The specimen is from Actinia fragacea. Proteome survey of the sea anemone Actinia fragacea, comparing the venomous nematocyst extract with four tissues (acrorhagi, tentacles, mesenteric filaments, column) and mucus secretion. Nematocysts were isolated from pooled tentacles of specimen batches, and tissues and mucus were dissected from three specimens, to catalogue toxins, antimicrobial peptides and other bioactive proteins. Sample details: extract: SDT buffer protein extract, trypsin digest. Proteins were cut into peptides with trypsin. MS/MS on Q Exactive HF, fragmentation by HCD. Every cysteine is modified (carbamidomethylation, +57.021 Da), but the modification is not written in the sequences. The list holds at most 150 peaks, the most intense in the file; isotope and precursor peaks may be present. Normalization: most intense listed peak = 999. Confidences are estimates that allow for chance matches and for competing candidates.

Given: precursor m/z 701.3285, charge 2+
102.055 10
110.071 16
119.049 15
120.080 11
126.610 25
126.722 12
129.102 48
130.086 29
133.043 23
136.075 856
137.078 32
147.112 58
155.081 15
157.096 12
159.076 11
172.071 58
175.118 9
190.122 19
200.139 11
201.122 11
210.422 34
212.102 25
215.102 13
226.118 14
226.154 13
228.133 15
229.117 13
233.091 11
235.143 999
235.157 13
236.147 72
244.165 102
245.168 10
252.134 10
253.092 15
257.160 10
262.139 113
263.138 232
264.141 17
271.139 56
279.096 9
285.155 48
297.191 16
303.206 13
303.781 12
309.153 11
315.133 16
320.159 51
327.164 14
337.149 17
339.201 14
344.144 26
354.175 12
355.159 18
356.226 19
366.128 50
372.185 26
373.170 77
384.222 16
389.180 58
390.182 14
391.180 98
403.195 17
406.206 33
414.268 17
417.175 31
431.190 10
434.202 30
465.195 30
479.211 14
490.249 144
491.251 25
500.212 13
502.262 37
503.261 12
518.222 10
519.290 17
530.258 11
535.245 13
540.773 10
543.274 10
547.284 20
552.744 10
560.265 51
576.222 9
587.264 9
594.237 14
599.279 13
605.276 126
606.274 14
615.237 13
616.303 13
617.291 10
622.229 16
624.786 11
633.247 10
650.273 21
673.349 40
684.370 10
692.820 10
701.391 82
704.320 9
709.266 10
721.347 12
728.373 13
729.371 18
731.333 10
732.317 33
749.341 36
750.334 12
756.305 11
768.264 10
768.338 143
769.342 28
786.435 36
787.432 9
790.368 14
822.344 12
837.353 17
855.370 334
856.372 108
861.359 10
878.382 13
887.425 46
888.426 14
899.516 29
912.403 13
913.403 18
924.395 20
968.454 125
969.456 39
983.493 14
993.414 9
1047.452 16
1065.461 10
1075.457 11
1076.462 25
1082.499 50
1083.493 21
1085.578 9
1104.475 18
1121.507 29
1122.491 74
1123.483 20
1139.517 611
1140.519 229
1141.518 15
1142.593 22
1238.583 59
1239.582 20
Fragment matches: 147.112 [y1 +K] | 262.139 [y2 +D] | 391.180 [y3 +E] | 490.249 [y4 +V] | 605.276 [y5 +D] | 768.338 [y6 +Y] | 855.370 [y7 +S] | 968.454 [y8 +L] | 1082.499 [y9 +N] | 1139.517 [y10 +G] | 1238.583 [y11 +V] | 263.138 [b2 +YV] | 320.159 [b3 +G] | 434.202 [b4 +N] | 547.284 [b5 +L] | 912.403 [b8 +SYD] | 129.102 [y1-H2O] | 130.086 [y1-NH3] | 373.170 [y3-H2O] | 587.264 [y5-H2O] | 750.334 [y6-H2O] | 837.353 [y7-H2O] | 1065.461 [y9-NH3] | 1121.507 [y10-H2O] | 417.175 [b4-NH3] | 530.258 [b5-NH3] | 616.303 [b6-H2O] | 617.291 [b6-NH3] | 235.143 [a2] | 406.206 [a4] | 519.290 [a5] | 692.820 [p-NH3²⁺] | 157.096 [internal-VG] | 172.071 [internal-GN] | 200.139 [internal-NL-CO] | 201.122 [internal-LS] | 215.102 [internal-DV] | 228.133 [internal-NL] | 229.117 [internal-VE] | 271.139 [internal-VGN] | 279.096 [internal-YD] | 285.155 [internal-GNL] | 344.144 [internal-DVE] | 366.128 [internal-SYD] | 372.185 [internal-GNLS] | 384.222 [internal-VGNL] | 465.195 [internal-SYDV] | 479.211 [internal-LSYD] | 102.055 [Imm-E] | 136.075 [Imm-Y] | 137.078 [Imm-Y 13C] | 236.147 [a2 13C] | 264.141 [b2 13C] | 491.251 [y4 13C] | 606.274 [y5 13C] | 769.342 [y6 13C] | 856.372 [y7 13C] | 969.456 [y8 13C] | 1083.493 [y9 13C] | 1140.519 [y10 13C] | 1141.518 [y10 13C2] | 1239.582 [y11 13C]
Top candidate: YVGNLSYDVEDK - 99%
Mods: none
Theoretical neutral mass: 1400.6460 Da
Error: -2.5 ppm
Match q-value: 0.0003
Observed mass: 1400.642 Da
Peptide ends: one end was not made by the enzyme